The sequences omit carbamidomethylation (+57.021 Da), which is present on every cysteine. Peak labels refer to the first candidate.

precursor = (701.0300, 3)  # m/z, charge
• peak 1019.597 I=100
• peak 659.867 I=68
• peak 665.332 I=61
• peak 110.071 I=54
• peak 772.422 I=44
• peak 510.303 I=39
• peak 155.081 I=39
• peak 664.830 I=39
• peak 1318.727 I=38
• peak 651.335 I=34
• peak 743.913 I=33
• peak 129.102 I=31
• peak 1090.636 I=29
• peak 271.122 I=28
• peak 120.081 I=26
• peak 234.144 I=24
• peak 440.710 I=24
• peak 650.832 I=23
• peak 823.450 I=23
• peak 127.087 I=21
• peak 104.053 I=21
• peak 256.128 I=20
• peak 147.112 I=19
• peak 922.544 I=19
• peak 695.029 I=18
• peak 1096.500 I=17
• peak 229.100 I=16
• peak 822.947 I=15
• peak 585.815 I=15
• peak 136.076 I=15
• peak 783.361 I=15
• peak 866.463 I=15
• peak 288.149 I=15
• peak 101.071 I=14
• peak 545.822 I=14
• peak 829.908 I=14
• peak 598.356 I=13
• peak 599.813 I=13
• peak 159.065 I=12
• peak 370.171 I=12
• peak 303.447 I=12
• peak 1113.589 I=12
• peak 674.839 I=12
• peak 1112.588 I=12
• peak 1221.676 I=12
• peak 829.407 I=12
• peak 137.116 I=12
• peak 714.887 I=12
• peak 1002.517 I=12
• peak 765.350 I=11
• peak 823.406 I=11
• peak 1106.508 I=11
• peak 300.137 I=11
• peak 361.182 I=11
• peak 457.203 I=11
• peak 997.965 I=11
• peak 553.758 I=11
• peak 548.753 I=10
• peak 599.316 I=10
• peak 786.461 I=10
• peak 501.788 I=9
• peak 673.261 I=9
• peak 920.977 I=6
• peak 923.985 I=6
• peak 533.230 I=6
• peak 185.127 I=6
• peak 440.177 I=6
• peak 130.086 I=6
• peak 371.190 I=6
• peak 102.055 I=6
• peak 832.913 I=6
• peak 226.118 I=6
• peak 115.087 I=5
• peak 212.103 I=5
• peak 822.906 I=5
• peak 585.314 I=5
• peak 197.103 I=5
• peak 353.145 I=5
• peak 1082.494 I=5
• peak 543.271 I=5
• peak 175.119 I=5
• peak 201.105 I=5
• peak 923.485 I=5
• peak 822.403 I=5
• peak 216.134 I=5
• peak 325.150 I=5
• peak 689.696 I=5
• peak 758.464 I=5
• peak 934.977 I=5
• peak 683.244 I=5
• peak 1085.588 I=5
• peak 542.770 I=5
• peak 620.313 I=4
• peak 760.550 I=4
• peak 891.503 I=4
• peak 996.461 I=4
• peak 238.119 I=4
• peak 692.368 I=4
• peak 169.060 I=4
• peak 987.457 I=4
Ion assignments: y10 = 1019.60 | y13++ = 659.87 | y16++ = 772.42 | y10++ = 510.30 | b2 = 155.08 | y13 = 1318.73 | y15++ = 743.91 | y1-H2O = 129.10 | y11 = 1090.64 | y2 = 234.14 | y17++ isotope = 823.45 | a2 = 127.09 | M immonium = 104.05 | b3 = 256.13 | y1 = 147.11 | y9 = 922.54 | prec-H2O+++ = 695.03 | PM internal = 229.10 | y17++ = 822.95 | b9 = 783.36 | y18++ = 866.46 | y11++ = 545.82 | b18++ isotope = 829.91 | y6 = 598.36 | b4 = 370.17 | y12 = 1221.68 | b18++ = 829.41 | y21++ = 1002.52 | b9-H2O = 765.35 | APM internal = 300.14 | b5 = 457.20 | y10-NH3++ = 501.79 | y19++ isotope = 923.99 | b5-NH3 = 440.18 | y1-NH3 = 130.09 | GPA internal = 226.12 | b4-NH3 = 353.15 | b12 = 1082.49 | PM-CO internal = 201.11 | y19++ = 923.49 | y2-H2O = 216.13 | b3-H2O = 238.12
Peptide matches:
  PGTNSTGPAPMAPPRAPGPLSK (very high)
Modifications: none | Elemental formula: C91H149N27O28S | Monoisotopic mass: 2100.0786 Da | Error: -5.0 ppm | Cleavages seen: 16 of 21 | Protein: Transcription intermediary factor 1-beta (TRIM28, Q13263) | Protein positions: 413-434 | Protein's organism: Homo sapiens | Measured neutral mass: 2100.068 Da | Order not shown by the fragments: P8-A9, P14-A16, P17-G18, P19-L20

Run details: The specimen is from Homo sapiens. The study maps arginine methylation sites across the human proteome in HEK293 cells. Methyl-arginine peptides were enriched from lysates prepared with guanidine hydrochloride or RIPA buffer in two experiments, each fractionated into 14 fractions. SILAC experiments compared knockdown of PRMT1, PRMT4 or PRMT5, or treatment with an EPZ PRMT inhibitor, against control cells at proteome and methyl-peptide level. Protein digestion was performed with trypsin. These are HCD spectra.